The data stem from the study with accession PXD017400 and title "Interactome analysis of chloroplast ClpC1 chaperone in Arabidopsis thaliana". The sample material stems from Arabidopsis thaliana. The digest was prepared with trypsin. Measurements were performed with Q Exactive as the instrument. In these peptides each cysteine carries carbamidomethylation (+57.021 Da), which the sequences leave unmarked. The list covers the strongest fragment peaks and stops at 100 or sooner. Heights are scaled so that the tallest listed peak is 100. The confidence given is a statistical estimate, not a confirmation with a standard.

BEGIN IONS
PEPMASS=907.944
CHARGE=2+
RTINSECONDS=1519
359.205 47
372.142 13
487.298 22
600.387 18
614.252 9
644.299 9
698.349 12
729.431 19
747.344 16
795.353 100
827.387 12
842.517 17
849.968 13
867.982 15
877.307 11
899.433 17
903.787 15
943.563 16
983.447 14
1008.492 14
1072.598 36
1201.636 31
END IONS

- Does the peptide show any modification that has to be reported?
  Yes - acetylation on the N-terminus.

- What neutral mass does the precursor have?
  1813.873 Da, which is the difference m/z − 1.00728 multiplied by 2.

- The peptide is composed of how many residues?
  15 amino acid residues.

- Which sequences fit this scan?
  [Acetyl]-AEENQEETLELKPSR
Est. probability: 99%
Competing matches: none in contention

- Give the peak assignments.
  y3+ 359.205 | y4+ 487.298 | y5+ 600.387 | y6+ 729.431 | y7+ 842.517 | y8+ 943.563 | y9+ 1072.598 | y10+ 1201.636 | b3+ 372.142 | b5+ 614.252 | precursor-NH3++ 899.433

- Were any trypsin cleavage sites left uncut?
  It has none.